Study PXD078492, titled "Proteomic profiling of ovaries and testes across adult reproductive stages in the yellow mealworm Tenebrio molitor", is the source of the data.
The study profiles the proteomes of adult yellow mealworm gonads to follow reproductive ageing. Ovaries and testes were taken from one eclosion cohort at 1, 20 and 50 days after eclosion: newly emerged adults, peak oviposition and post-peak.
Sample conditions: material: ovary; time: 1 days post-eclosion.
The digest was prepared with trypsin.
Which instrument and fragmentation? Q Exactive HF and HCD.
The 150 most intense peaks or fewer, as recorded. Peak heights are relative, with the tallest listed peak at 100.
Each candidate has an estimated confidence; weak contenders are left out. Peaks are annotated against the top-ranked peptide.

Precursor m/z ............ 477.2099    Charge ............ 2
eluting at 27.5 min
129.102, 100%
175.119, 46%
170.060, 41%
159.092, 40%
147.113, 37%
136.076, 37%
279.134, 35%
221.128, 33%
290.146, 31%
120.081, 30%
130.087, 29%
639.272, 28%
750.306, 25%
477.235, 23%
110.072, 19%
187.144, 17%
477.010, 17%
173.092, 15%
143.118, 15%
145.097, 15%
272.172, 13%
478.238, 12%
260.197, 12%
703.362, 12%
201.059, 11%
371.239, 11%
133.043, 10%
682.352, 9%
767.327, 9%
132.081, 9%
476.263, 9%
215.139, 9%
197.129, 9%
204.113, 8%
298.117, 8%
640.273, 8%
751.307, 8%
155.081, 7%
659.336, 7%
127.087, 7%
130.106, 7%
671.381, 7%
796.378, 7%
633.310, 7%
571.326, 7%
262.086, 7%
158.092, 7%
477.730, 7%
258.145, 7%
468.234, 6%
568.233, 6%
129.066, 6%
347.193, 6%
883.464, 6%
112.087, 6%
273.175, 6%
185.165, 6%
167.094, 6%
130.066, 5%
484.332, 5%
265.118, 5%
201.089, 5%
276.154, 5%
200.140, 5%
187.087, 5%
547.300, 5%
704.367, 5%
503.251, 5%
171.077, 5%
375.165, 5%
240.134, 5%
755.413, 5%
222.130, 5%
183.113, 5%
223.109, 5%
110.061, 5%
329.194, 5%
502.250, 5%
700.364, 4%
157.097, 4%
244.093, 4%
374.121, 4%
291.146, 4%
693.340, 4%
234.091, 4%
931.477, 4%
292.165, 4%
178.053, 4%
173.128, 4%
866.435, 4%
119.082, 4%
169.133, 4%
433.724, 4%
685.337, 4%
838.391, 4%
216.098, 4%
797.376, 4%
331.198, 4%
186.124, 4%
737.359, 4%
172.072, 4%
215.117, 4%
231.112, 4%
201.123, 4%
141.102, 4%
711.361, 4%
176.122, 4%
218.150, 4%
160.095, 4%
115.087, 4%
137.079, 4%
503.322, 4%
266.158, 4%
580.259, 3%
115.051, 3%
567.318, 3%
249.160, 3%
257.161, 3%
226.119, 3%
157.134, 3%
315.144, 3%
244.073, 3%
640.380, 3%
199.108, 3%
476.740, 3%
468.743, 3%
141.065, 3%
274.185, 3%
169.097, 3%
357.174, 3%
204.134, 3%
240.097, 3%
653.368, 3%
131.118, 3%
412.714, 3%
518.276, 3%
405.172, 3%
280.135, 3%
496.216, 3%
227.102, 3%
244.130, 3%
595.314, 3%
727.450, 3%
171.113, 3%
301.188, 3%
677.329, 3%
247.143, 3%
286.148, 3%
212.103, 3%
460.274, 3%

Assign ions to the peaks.
175.119 y1, 290.146 y2, 405.172 y3, 568.233 y4, 639.272 y5, 767.327 y6, 315.144 b2, 158.092 y1-NH3, 750.306 y6-NH3, 375.165 y6-H2O²⁺, 298.117 b2-NH3, 112.087 imm R-NH3, 136.076 imm Y, 159.092 imm W, 137.079 imm Y 13C, 160.095 imm W 13C, 176.122 y1 13C, 291.146 y2 13C, 640.273 y5 13C, 751.307 y6-NH3 13C

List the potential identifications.
- WQAYDDR, high

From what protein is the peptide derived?
Uncharacterized protein (GEV33_004641, A0A8J6HP12), residues 62 to 68.

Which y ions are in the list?
y1, y2, y3, y4, y5 and y6.